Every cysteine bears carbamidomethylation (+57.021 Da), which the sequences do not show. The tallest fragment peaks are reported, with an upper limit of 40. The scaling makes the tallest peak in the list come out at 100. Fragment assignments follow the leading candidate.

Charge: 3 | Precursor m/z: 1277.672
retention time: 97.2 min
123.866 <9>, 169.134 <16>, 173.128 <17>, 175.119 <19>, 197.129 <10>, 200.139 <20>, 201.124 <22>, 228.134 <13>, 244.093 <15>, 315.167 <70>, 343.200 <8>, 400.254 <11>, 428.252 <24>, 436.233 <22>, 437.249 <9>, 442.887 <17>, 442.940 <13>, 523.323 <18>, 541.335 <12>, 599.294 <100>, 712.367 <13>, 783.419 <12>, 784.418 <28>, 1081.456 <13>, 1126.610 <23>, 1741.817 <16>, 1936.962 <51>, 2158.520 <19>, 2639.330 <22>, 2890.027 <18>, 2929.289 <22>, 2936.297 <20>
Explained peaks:
* 599.29 = y4
* 315.17 = b3
* 1936.96 = y17
* 784.42 = b7
* 428.25 = b4
* 436.23 = y3
* 201.12 = b2
* 200.14 = int(NI-CO)
* 175.12 = y1
* 523.32 = b5-H2O
* 173.13 = a2
* 169.13 = int(PV-CO)
* 244.09 = int(QD)
* 228.13 = int(NI)
* 712.37 = y5
* 541.34 = b5
* 783.42 = y6
* 400.25 = a4
* 197.13 = int(PV)
* 343.20 = int(TQL)
Peptide call: TVNILQDIAEGAGDLTVALPVTGNDEVTQLAIYFNR (prob. 0.90)
Mods: none
Order not shown by the fragments: T1-V2, Q6-D7, I8-L19, P20-L30, F34-N35

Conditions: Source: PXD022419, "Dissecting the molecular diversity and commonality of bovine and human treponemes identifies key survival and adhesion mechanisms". Experimental condition: material: cell pellet. The proteins were cleaved with trypsin. Recorded on Q Exactive.